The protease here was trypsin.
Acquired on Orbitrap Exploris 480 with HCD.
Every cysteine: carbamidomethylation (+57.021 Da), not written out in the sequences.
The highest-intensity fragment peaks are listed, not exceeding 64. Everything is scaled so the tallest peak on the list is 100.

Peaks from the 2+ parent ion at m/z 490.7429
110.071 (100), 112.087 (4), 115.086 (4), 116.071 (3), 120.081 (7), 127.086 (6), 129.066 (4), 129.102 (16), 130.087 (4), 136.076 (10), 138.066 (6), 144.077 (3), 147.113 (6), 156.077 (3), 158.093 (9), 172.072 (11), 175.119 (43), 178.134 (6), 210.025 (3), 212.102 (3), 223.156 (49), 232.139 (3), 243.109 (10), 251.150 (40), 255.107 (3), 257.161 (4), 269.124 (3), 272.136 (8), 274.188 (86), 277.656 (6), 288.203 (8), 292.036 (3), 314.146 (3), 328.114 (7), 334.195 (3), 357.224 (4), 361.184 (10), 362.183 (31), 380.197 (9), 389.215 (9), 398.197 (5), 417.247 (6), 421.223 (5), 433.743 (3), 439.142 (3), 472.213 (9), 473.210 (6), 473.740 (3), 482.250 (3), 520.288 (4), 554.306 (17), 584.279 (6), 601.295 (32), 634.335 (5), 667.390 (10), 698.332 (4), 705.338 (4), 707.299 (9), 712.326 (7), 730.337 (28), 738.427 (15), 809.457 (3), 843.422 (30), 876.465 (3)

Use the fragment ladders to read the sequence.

Precursor m/z 490.7429 at 2+ works out to 979.471 Da neutral mass.

For the y series, read from the C-terminus and start from water plus a proton (19.018):
y1 175.119: +156.101 = R
y2 274.188: +99.069 = V
y3 389.215: +115.027 = D
y5 601.295: +212.080 = maybe D + P; order not shown
y6 730.337: +129.042 = E
y7 843.422: +113.085 = L/I
End of the y ladder to MH+: 137.06 = H

b series, N-terminal end first, starting from the mass of a proton (1.007):
b2 251.150: +250.143 = maybe H + L/I; order not shown
b3 380.197: +129.047 = E
b 707.299: +327.102 = a gap of unknown composition
Interval from the last b ion to the full peptide (MH+ less H2O): 255.17 = maybe R + V; order not shown

These singly charged ions give only part of the sequence: HLE[212.080]DVR. Any L could be I.

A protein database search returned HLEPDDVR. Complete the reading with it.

212.080 Da is PD, whose residues add up to 212.080.
Total: 979.472 Da calculated, 979.471 Da from the precursor.

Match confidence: 0.99
Matched peaks: 175.12 y1 +R, 274.19 y2 +V, 389.22 y3 +D, 601.30 y5 +PD, 730.34 y6 +E, 843.42 y7 +L, 251.15 b2 +HL, 380.20 b3 +E, 707.30 b6 +PDD, 158.09 y1-NH3, 257.16 y2-NH3, 712.33 y6-H2O, 362.18 b3-H2O, 223.16 a2, 328.11 internal PDD, 110.07 immonium H, 112.09 immonium R-NH3